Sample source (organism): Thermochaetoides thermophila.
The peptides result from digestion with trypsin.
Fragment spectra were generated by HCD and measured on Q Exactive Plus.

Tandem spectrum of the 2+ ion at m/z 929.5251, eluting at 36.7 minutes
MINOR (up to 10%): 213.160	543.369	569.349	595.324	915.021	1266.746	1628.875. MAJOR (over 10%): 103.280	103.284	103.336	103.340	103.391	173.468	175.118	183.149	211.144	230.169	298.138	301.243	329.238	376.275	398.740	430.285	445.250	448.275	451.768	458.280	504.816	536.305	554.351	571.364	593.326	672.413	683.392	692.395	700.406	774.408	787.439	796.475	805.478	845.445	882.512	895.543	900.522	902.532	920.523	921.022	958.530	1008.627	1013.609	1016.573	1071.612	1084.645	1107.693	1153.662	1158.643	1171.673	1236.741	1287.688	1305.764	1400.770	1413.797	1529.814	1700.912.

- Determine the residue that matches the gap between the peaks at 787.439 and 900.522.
  A residue mass of 113.084, that of leucine or isoleucine (L/I), matches the observed gap of 113.083.

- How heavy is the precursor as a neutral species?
  1857.036 Da, where the mass equals 2 times (m/z − 1.00728).

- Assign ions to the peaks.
  - y1, 175.118
- y4, 445.250
- y7, 774.408
- y8, 845.445
- y9, 958.530
- y10, 1071.612
- y10 2+, 536.305
- y11, 1158.643
- y12, 1287.688
- y13, 1400.770
- y14, 1529.814
- b1, 329.238
- b2, 458.280
- b3, 571.364
- b4, 700.406
- b5, 787.439
- b6, 900.522
- b7, 1013.609
- b8, 1084.645
- b9, 1171.673
- b11, 1413.797
- b6-H2O, 882.512
- b9-H2O, 1153.662
- b10-H2O, 1266.746
- a1, 301.243
- a2, 430.285
- a3, 543.369
- a4, 672.413
- precursor-H2O 2+, 920.523
- whole tag, 230.169
- precursor-H2O 2+ iso1, 921.022

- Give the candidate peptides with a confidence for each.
  1. [TMT6plex]-VELESLLASLEQAAR	high, 99%

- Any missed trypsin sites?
  Missed cleavages: none.

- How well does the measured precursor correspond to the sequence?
  Computed m/z 929.5278, giving -2.9 ppm error.

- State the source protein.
  Uncharacterized protein (CTHT_0025950, G0S695, Chaetomium thermophilum), residues 236 to 250.

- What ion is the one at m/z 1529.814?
  The peak at m/z 1529.814 is the ion y14, which here means the last 14 residues (ELESLLASLEQAAR), charge 1+.